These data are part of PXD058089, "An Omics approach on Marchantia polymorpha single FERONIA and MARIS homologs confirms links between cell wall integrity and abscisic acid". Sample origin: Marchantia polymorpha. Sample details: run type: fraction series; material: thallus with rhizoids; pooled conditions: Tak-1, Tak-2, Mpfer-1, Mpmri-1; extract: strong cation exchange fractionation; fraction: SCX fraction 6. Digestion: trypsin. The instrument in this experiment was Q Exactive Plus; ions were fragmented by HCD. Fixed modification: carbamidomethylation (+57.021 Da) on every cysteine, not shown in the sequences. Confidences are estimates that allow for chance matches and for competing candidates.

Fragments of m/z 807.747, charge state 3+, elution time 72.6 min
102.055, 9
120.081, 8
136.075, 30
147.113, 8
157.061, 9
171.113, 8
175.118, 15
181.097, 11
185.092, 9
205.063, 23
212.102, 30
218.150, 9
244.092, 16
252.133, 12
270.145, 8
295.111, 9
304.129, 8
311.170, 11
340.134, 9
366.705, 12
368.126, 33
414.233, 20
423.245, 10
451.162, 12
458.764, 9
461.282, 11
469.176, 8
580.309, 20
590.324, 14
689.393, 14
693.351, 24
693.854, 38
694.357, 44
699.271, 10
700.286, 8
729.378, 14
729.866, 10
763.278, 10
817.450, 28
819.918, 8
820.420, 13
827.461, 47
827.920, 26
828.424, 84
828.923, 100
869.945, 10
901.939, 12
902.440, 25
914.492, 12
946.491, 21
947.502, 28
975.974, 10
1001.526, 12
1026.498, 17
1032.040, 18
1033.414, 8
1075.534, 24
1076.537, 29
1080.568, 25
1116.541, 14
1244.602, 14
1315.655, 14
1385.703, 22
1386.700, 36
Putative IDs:
- SSSPPTSLHVLAGADSSPNGELVAK [90%]
Monoisotopic mass: 2420.2183 Da | Matched intensity: 20% | Order not fixed by the main ion series: P5-L11, G13-A14, P18-V23
What each peak is: 827.461 y8+, 1080.568 y22++, 580.309 b12-H2O++, 414.233 y8++, 1032.040 y21++, 244.092 b3-H2O+, 1244.602 y13+, 1116.541 y11+, 1315.655 y14+, 914.492 y9+, 1001.526 y10+, 157.061 b2-H2O+, 218.150 y2+, 102.055 Imm-E, 147.113 y1+